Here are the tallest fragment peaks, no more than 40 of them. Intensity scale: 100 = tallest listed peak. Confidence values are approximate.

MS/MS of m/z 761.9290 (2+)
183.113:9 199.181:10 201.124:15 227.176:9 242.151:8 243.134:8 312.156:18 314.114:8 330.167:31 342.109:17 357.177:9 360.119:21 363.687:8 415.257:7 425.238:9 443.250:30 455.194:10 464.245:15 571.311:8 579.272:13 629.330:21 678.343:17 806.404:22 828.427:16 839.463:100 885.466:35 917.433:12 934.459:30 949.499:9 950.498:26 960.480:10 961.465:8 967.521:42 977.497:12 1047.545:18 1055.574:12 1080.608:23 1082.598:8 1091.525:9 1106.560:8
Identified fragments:
629.330 → y5
839.463 → y7
967.521 → y8
1080.608 → y9
201.124 → b2
330.167 → b3
443.250 → b4
950.498 → y8-NH3
183.113 → b2-H2O
312.156 → b3-H2O
425.238 → b4-H2O
415.257 → a4
199.181 → LI-CO internal
227.176 → LI internal
242.151 → IQ internal
243.134 → EL internal
Assignment: LSELIQPLPLERD
How sure: almost certain, 99%
Also possible: n/a
Molecular formula: C68H115N17O22
Calculated monoisotopic mass: 1521.8403 Da
Precursor mass error: +2.1 ppm
Cleavages seen: 6 of 12
Measured neutral mass: 1521.843 Da
Specificity: one end was not made by the enzyme
Order not fixed by the main ion series: L1-S2, P7-L8, P9-D13

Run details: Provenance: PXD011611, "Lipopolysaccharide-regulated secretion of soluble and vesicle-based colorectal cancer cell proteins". Source organism: Homo sapiens. Proteins were subjected to digestion with trypsin. How were the spectra acquired? On Q Exactive, using HCD.